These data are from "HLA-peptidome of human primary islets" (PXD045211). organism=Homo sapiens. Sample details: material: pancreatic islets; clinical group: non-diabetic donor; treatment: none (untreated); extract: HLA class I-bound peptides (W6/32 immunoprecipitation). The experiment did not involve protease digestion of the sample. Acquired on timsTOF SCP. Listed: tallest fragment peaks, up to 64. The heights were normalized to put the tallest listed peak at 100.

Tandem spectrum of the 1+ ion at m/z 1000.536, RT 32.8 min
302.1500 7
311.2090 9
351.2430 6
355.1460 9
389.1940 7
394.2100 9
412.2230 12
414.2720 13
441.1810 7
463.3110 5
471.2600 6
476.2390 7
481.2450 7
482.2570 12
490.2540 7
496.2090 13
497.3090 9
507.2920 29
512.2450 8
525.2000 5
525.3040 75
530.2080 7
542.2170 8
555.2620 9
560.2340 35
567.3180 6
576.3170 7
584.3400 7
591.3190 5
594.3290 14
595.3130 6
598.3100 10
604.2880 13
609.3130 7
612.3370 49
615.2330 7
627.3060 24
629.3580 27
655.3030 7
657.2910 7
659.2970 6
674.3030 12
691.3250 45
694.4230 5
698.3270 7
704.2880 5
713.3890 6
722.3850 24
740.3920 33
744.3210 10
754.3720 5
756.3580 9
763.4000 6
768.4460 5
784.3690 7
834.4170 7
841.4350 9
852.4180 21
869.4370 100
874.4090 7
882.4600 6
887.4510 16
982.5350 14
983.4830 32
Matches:
* LPVSQSQEI, 99%
Modifications: none | Molecular formula: C43H73N11O16 | Calculated monoisotopic mass: 999.5237 Da | Share of listed intensity explained: 57% | Bond coverage: 7 of 8 | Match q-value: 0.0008 | Protein: Protein PRRC2B (PRRC2B, Q5JSZ5) | Position in protein: 1979-1987 | Taxon: Homo sapiens | Precursor neutral mass: 999.529 Da
Fragment assignments: internal PVSQ (412.2230), y_4 (476.2390), a_5 (497.3090), b_5-H2O (507.2920), b_5 (525.3040), a_6 (584.3400), b_6-H2O (594.3290), b_6-NH3 (595.3130), y_5 (604.2880), b_6 (612.3370), internal PVSQSQ (627.3060), y_6-NH3 (674.3030), y_6 (691.3250), b_7-H2O (722.3850), b_7 (740.3920), a_8 (841.4350), b_8-NH3 (852.4180), b_8 (869.4370), y_8 (887.4510), p-H2O (982.5350)